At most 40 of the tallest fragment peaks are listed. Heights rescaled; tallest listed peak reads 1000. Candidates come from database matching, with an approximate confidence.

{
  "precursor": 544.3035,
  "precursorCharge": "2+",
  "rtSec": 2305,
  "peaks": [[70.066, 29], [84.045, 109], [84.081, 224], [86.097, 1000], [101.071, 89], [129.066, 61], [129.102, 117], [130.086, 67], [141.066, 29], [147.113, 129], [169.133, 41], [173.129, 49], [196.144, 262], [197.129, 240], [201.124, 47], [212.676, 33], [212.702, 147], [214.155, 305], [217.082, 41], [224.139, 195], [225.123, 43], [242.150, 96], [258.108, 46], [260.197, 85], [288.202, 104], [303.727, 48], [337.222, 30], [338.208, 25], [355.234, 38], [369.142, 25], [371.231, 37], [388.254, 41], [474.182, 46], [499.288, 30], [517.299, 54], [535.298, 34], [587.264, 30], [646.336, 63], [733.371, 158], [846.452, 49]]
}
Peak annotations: y1 at 147.113; y2 at 260.197; y3 at 388.254; y4 at 517.299; y5 at 646.336; y6 at 733.371; y7 at 846.452; b2 at 242.150; b3 at 355.234; y1-18 at 129.102; y1-17 at 130.086; y3-17 at 371.231; y4-18 at 499.288; b2-18 at 224.139; b2-17 at 225.123; b3-18 at 337.222; b3-17 at 338.208; a1 at 101.071; a2 at 214.155; parent-18^2+ at 535.298; internal LS-28 at 173.129; internal LS at 201.124; internal SE at 217.082; internal EQ at 258.108; internal SEEQ at 474.182; immonium E-18 at 84.045; immonium K-17 at 84.081; immonium L/I at 86.097
Peptide matches:
* QLLSEEQLK 0.99
Elemental formula: C47H82N12O17
Calculated monoisotopic mass: 1086.5921 Da
Precursor mass error: +0.3 ppm
Cleavages seen: 7 of 8
Taxon: Fructobacillus tropaeoli
Observed mass: 1086.592 Da
Residues the ladder does not order: Q1-L2

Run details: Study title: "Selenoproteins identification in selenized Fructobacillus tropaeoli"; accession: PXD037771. Source organism: Fructobacillus tropaeoli. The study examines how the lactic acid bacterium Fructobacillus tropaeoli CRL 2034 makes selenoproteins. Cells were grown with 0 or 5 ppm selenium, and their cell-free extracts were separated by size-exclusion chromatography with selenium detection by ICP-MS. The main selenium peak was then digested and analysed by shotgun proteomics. Experimental condition: strain: CRL 2034; material: cell-free extract; medium: MRSf; time: 24 h growth; extract: size-exclusion chromatography selenium peak fraction, trypsin digest. Proteins were digested with trypsin. The instrument in this experiment was Q Exactive HF; ions were fragmented by HCD.